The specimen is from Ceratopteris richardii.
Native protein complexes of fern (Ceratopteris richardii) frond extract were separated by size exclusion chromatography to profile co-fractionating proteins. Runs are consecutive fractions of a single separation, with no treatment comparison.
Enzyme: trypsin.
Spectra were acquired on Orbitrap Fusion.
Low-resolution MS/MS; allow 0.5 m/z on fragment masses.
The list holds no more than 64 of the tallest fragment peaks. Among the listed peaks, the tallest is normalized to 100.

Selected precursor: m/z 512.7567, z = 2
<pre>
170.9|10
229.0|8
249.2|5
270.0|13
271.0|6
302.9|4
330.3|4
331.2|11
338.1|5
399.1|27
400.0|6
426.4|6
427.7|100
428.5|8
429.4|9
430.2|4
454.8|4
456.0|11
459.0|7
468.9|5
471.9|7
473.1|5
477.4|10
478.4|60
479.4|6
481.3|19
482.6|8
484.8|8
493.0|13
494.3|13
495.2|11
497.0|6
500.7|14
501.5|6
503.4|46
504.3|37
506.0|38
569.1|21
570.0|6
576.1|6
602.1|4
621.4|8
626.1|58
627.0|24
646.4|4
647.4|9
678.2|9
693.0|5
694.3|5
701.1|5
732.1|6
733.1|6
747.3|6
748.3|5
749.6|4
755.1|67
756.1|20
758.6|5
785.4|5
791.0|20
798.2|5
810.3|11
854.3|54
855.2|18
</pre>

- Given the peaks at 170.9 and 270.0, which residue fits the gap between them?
  The gap amounts to 99.1; the matching residue is valine (V) at residue mass 99.1.

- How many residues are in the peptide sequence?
  Residues: 10.

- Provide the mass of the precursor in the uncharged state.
  Result 1023.499 Da; calc: (m/z − 1.00728) × 2.

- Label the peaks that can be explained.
  338.1 = y2, 569.1 = y5, 626.1 = y6, 755.1 = y7, 854.3 = y8, 427.7 = y8^2, 477.4 = y9^2, 170.9 = b2, 270.0 = b3, 399.1 = b4, 456.0 = b5, 503.4 = precursor-H2O^2, 400.0 = b4 iso1, 570.0 = y5 iso1, 627.0 = y6 iso1, 756.1 = y7 iso1, 855.2 = y8 iso1

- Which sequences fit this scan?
  AVVEGGSSYR, 99%

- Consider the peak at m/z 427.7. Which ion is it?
  The ion at m/z 427.7 is y8^2, corresponding to the last 8 residues (VEGGSSYR), charge 2+.

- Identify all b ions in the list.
  b2, b3, b4 and b5.

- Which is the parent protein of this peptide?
  Glycosyltransferase (KP509_16G029100, A0A8T2SZK8), residues 446 to 455.

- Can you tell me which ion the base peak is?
  m/z: 427.7 | Ion: y8^2 | Description: the last 8 residues (VEGGSSYR), charge 2+